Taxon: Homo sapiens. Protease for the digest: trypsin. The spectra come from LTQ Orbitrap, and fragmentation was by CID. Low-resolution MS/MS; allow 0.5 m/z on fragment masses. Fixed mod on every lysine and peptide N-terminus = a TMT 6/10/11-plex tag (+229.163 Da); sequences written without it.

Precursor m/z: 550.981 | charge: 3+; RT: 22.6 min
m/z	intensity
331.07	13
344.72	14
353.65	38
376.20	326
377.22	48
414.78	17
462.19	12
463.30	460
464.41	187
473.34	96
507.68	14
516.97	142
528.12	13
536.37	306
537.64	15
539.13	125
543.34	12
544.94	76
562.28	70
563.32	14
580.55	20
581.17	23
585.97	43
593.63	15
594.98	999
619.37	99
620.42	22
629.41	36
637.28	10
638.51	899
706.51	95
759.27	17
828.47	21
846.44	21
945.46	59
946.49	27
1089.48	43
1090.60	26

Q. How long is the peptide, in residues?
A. Number of residues: 12.

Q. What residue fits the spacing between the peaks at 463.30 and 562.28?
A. For a gap of 98.98, the match is valine (V), with residue mass 99.07.

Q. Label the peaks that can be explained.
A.
m/z 376.20: y1 +K
m/z 463.30: y2 +S
m/z 562.28: y3 +V
m/z 619.37: y4 +G
m/z 706.51: y5 +S
m/z 353.65: y5^2
m/z 543.34: b3 +ALE
m/z 846.44: b6 +TDS
m/z 945.46: b7 +V
m/z 473.34: b7^2
m/z 516.97: b8^2 +S
m/z 1089.48: b9 +G
m/z 594.98: b10^2 +V
m/z 638.51: b11^2 +S
m/z 828.47: b6-18
m/z 536.37: b9-18^2
m/z 585.97: b10-18^2
m/z 629.41: b11-18^2
m/z 544.94: parent-18^3
m/z 377.22: y1 M+1
m/z 464.41: y2 M+1
m/z 563.32: y3 M+1
m/z 620.42: y4 M+1
m/z 946.49: b7 M+1

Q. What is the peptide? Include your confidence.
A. ALETDSVSGVSK - 0.99

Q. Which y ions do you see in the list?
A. y1, y2, y3, y4 and y5.